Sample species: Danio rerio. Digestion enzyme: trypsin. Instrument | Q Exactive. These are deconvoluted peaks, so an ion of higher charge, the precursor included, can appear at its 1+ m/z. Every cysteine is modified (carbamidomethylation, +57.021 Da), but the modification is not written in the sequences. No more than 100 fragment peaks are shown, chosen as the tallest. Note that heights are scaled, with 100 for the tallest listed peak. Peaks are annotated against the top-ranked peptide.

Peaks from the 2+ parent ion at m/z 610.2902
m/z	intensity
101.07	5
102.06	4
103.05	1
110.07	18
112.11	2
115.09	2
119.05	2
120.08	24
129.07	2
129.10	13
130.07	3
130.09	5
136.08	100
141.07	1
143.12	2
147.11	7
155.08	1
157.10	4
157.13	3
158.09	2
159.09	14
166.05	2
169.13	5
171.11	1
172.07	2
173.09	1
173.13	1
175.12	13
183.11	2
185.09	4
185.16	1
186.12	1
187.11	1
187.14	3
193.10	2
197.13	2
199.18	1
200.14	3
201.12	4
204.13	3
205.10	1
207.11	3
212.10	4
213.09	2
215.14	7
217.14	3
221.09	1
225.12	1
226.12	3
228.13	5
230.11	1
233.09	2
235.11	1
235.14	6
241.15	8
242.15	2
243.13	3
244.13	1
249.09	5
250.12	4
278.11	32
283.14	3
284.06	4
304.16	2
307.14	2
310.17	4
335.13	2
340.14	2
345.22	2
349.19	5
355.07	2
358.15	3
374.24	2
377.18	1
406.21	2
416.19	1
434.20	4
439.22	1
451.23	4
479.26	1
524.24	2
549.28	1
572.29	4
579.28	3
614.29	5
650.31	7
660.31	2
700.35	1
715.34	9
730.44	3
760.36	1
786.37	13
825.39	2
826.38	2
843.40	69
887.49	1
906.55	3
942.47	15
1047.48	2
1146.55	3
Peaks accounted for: y1 +R at 175.12 | y2 +E at 304.16 | y3 +F at 451.23 | y4 +Y at 614.29 | y5 +T at 715.34 | y6 +A at 786.37 | y7 +G at 843.40 | y8 +V at 942.47 | b3 +GGY at 278.11 | b4 +V at 377.18 | b5 +G at 434.20 | y1-NH3 at 158.09 | y7-H2O at 825.39 | y7-NH3 at 826.38 | b5-H2O at 416.19 | a3 at 250.12 | a4 at 349.19 | a5 at 406.21 | internal-GA-CO at 101.07 | internal-GA at 129.07 | internal-VG-CO at 129.10 | internal-AT-H2O at 155.08 | internal-VG at 157.10 | internal-AT at 173.09 | internal-GY-CO at 193.10 | internal-GAT-H2O at 212.10 | internal-GY at 221.09 | internal-VGA at 228.13 | internal-GAT at 230.11 | immonium E at 102.06 | immonium F at 120.08 | immonium Y at 136.08
Candidate: GGYVGATYFER
Estimated confidence: secure, 99%
Chemical formula: C56H78N14O17 | Precursor mass error: -0.9 ppm | Share of listed intensity explained: 63% | From protein: NEDD8-conjugating enzyme UBC12 (si:ch1073-205c8.4, A0A0R4IUU4) | Location: 172-182 | Taxon: Danio rerio | Measured neutral mass: 1218.566 Da | Order not shown by the fragments: G1-Y3